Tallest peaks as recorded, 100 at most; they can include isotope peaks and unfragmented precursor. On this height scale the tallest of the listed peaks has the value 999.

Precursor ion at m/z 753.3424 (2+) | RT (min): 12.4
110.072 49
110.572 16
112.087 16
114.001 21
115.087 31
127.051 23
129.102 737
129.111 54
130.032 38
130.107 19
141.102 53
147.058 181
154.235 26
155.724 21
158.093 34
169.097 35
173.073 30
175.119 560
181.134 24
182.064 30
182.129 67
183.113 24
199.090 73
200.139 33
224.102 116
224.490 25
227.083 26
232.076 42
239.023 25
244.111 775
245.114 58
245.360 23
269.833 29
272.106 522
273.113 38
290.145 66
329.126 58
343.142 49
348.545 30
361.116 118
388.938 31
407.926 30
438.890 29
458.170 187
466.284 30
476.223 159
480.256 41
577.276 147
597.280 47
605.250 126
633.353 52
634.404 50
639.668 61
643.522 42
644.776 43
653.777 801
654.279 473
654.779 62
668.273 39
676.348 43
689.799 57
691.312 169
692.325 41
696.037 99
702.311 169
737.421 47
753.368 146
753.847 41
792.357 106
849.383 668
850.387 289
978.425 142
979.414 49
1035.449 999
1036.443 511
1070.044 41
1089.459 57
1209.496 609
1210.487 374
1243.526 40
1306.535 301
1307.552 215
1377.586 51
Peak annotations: 175.119 y1+, 290.145 y2+, 476.223 y3+, 577.276 y4+, 691.312 y5+, 792.357 y6+, 849.383 y7+, 978.425 y8+, 1035.449 y9+, 1209.496 y10+, 605.250 y10++, 1306.535 y11+, 653.777 y11++, 1377.586 y12+, 200.139 b2+, 158.093 y1-NH3+, 644.776 y11-H2O++, 182.129 b2-H2O+, 183.113 b2-NH3+, 141.102 AP-CO internal, 169.097 AP internal, 232.076 C(pam)G internal, 244.111 PC(pam)-CO internal, 272.106 PC(pam) internal, 329.126 PC(pam)G internal, 343.142 APC(pam) internal, 361.116 C(pam)GE internal, 458.170 PC(pam)GE internal, 112.087 imm R-NH3, 245.114 PC(pam)-CO internal isotope, 654.279 y11++ isotope, 654.779 y11++ 2nd isotope, 850.387 y7+ isotope
Candidate sequences:
  KAPC(pam)GEGTNTWDR, probability 90%
Elemental formula: C62H96N20O22S | Error: -1.7 ppm | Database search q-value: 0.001

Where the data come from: The sample analysed here came from Arabidopsis thaliana. Enzymatic digestion was performed using trypsin. The data were collected using HCD fragmentation.